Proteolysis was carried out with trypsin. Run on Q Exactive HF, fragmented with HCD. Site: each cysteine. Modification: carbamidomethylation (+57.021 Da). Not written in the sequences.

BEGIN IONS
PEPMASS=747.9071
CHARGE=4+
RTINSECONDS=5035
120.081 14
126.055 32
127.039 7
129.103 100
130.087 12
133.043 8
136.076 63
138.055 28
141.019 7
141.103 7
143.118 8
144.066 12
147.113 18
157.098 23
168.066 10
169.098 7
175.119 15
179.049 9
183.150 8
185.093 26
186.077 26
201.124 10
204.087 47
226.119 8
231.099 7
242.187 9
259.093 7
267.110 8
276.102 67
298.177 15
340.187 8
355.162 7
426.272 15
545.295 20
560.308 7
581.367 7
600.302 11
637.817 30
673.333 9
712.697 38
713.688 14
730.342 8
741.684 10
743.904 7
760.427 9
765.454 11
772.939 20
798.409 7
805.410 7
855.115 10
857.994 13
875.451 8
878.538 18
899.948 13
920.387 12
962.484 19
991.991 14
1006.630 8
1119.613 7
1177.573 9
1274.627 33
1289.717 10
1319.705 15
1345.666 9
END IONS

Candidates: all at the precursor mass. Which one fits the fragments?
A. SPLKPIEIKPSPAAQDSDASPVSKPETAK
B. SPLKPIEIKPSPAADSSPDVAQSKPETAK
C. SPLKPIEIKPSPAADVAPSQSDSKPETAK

The peptide is SPLKPIEIKPSPAADVAPSQSDSKPETAK (C). Ion types: b and y; matched: 13 for A, 14 for B and 22 for C.

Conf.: 99%
Assignments: 129.103 y1-H2O, 1274.627 y12, 637.817 y12++, 185.093 b2, 157.098 a2, 545.295 y5, 772.939 b15++, 962.484 y9, 147.113 y1, 878.538 b8, 298.177 b3, 426.272 b4, 991.991 y20++, 857.994 b17++, 899.948 y18++, 130.087 y1-NH3, 765.454 b7, 600.302 y18+++, 201.124 y2-NH3, 855.115 y25+++, 1177.573 y11, 760.427 y7, 1345.666 y13, 673.333 y13++, 1006.630 b9, 875.451 y8, 340.187 internal PIE, 355.162 internal PAAD, 581.367 internal PIEIK